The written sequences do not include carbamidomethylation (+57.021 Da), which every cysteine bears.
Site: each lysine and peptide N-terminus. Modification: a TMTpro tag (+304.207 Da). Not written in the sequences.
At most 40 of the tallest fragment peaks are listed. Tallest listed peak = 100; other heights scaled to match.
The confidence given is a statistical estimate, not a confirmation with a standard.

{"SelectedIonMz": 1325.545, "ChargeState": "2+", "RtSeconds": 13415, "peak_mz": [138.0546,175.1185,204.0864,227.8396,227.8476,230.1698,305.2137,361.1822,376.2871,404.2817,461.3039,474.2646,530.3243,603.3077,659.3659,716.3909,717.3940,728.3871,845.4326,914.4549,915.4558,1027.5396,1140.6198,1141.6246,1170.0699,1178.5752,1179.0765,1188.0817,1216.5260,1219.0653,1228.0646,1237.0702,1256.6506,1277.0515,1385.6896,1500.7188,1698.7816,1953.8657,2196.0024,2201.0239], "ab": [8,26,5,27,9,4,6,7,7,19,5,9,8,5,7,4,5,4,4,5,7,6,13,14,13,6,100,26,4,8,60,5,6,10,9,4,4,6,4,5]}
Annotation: y1 175.1185, tag ion 305.2137, y3 361.1822, a1 376.2871, b1 404.2817, b2 461.3039, y4 474.2646, b3-H3PO4 530.3243, y5 603.3077, b4-H3PO4 659.3659, y6 716.3909, y7 845.4326, y8-H3PO4 914.4549, y9-H3PO4 1027.5396, y10-H3PO4 1140.6198, y10-H3PO4 isotope 1141.6246
Best match: VGS[Phospho]ES[Phospho]EDEDLLS[Phospho]ELELADR
Probability correct: 98%
Theoretical neutral mass: 2649.0709 Da; Matched intensity: 30%; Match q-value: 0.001; From protein: snRNA-activating protein complex subunit 4 (SNAPC4, Q5SXM2); Protein positions: 1396-1414; Species: Homo sapiens; Precursor neutral mass: 2649.075 Da

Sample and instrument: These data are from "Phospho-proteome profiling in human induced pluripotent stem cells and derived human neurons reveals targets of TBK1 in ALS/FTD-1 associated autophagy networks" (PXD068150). Sample origin: Homo sapiens. The study identifies TBK1 phosphorylation targets linked to ALS/FTD by comparing isogenic induced pluripotent stem cell lines with different TBK1 genotypes, both as proliferating stem cells and as induced excitatory neurons. Samples were multiplexed with TMTpro 18-plex labels and analysed by phosphoproteomics normalised to protein abundance. Sample details: method: TMTpro 18-plex, Orbitrap HCD MS2. The sample was digested using trypsin. Fragmentation technique: HCD.